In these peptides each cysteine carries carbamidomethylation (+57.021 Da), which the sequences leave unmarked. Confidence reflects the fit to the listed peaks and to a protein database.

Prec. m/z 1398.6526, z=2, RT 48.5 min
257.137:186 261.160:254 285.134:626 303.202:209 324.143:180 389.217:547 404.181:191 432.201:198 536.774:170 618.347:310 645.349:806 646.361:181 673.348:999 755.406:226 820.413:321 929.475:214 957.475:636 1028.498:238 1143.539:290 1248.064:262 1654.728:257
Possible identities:
#1 LFQFHFHWGSTNEHGSEHTVDGVK - very likely
Calculated mass: 2795.2841 Da | Precursor mass error: +2.4 ppm | Explained intensity: 85% | Bond coverage: 10 of 23 | Source protein: Carbonic anhydrase 1 (CA1, P00915) | Organism: Homo sapiens | Neutral mass: 2795.291 Da | Residues whose order the peaks leave open: L1-F2, F4-H5, G9-H14, G15-E17, T19-D21, G22-K24
Fragment ions:
- int FH-CO, 257.137
- b2, 261.160
- int FH, 285.134
- y3, 303.202
- int HW, 324.143
- b3, 389.217
- int FHF, 432.201
- y6, 618.347
- a5, 645.349
- b5, 673.348
- y7, 755.406
- b6, 820.413
- a7, 929.475
- b7, 957.475
- y10, 1028.498
- b8, 1143.539

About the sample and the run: The material is from Homo sapiens. Recorded for this sample: material: skin, inner arm (sun-protected); extract: cellular fraction (NaCl/CHAPS). The proteins underwent trypsin digestion. Measurements were performed with LTQ Orbitrap Velos as the instrument.